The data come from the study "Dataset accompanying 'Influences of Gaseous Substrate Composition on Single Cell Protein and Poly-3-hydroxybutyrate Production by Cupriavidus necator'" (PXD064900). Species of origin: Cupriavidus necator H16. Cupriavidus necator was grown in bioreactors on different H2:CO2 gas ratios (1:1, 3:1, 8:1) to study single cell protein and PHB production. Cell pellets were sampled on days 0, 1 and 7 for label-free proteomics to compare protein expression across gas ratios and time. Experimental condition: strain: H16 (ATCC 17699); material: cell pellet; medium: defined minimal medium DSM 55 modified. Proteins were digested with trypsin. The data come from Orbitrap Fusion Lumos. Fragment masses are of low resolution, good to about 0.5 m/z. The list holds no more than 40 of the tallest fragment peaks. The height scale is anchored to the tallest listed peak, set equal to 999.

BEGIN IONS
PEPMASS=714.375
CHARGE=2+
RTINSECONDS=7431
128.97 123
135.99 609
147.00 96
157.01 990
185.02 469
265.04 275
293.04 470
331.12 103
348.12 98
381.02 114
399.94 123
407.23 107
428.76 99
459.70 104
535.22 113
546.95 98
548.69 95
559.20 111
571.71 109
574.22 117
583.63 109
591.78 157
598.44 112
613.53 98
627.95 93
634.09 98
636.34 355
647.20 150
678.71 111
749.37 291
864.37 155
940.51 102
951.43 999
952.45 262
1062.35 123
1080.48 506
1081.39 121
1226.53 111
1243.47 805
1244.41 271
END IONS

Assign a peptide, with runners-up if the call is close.
AIYESDITQFLK
Confidence: 99%

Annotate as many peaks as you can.
- 128.97: y1-H2O
- 135.99: imm Y
- 147.00: y1
- 157.01: a2
- 185.02: b2
- 331.12: b3-NH3
- 348.12: b3
- 407.23: y3
- 535.22: y4
- 636.34: y5
- 678.71: y11²⁺
- 749.37: y6
- 864.37: y7
- 951.43: y8
- 952.45: y8+i
- 1080.48: y9
- 1081.39: y9+i
- 1226.53: y10-NH3
- 1243.47: y10
- 1244.41: y10+i

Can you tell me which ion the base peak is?
m/z 951.43, ion y8, the last 8 residues (SDITQFLK), charge 1+.

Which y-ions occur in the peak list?
y1, y3, y4, y5, y6, y7, y8, y9, y10 and y11.

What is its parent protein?
DUF3460 family protein (H16_A2957, Q0K7I8), residues 2 to 13.

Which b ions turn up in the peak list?
b2 and b3.